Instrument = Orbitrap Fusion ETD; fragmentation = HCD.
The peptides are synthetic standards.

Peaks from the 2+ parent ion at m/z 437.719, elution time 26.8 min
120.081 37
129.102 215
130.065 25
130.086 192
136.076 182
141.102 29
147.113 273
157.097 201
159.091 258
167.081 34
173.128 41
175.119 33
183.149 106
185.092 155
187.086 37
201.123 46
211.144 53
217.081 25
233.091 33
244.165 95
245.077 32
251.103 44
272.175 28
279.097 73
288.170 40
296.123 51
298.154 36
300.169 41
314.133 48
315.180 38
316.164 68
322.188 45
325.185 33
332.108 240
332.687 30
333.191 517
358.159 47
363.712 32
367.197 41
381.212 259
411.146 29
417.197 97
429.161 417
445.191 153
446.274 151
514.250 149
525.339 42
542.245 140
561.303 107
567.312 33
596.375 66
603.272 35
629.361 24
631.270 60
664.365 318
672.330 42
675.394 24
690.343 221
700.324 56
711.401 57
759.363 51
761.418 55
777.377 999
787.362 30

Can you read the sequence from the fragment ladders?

The 2+ precursor at m/z 437.719 corresponds to a neutral mass of 873.423 Da.

y ladder, read from the C-terminal end, beginning with water plus a proton (19.018):
y1 147.113: +128.095 = K
y2 333.191: +186.078 = W
y3 446.274: +113.083 = L/I
y4 561.303: +115.029 = D
y5 690.343: +129.040 = E
y6 777.377: +87.034 = S
From the last y ion to the intact peptide (MH+): 97.05 = P

b ladder from the N-terminus, baseline proton = 1.007:
b2 185.092: +184.085 = a gap that could be P + S
b3 314.133: +129.041 = E
b4 429.161: +115.028 = D
b5 542.245: +113.084 = L/I
From the last b ion to the whole peptide (MH+, less water): 314.18 = a gap that could be K + W

The peptide assignment is PSEDIWK, for which the calculated mass is 873.423 Da. The ladders do not distinguish L from I.

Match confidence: very strong
Assignments:
  129.10 y1-H2O
  130.09 y1-NH3
  147.11 y1
  157.10 a2
  159.09 imm(W)
  167.08 b2-H2O
  185.09 b2
  217.08 SE internal
  245.08 ED internal
  272.18 IW-CO internal
  296.12 b3-H2O
  300.17 IW internal
  314.13 b3
  315.18 y2-H2O
  316.16 y2-NH3
  332.11 SED internal
  333.19 y2
  358.16 EDI internal
  411.15 b4-H2O
  429.16 b4
  445.19 SEDI internal
  446.27 y3
  514.25 a5
  542.25 b5
  561.30 y4
  672.33 y5-H2O
  690.34 y5
  759.36 y6-H2O
  777.38 y6